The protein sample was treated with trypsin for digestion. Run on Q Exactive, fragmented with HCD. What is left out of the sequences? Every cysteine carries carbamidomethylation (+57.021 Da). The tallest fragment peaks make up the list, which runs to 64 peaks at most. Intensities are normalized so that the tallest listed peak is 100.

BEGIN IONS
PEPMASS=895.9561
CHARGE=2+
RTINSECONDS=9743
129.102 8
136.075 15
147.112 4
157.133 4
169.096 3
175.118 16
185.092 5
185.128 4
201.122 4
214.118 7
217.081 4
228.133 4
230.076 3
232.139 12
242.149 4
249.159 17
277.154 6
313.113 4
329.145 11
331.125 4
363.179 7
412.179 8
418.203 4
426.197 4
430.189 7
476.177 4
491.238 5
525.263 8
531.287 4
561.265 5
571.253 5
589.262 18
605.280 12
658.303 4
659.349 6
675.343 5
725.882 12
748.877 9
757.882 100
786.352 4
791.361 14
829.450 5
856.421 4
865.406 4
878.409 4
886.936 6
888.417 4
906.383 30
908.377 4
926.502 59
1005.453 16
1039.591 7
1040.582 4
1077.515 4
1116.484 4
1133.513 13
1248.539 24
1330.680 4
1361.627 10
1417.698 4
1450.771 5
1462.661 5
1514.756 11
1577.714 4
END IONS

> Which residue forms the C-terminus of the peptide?
R (arginine).

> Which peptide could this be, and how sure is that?
YIPSGSM(+15.99)LPGLQIQDR, very strong

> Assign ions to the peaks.
136.08 [Y immonium], 175.12 [y1], 185.09 [int PS], 242.15 [int LQ], 249.16 [a2], 277.15 [b2], 418.20 [y3], 476.18 [int PSGSM(+15.99)], 531.29 [y4], 589.26 [int PSGSM(+15.99)L], 659.35 [y5], 725.88 [y14-CH4SO(2+)], 748.88 [y14-H2O(2+)], 757.88 [y14(2+)], 829.45 [y7], 865.41 [b8], 926.50 [y8], 1039.59 [y9], 1330.68 [y12], 1417.70 [y13], 1514.76 [y14]
Apparently also in the isolation window: VNDTLDQVDWNQMGR, charge 2, m/z 895.91; its peaks: 214.12 [b2], 232.14 [y2], 329.15 [b3], 363.18 [y3], 430.19 [b4], 491.24 [y4], 605.28 [y5], 658.30 [b6], 791.36 [y6], 906.38 [y7], 1005.45 [y8], 1133.51 [y9], 1248.54 [y10], 1361.63 [y11], 1462.66 [y12]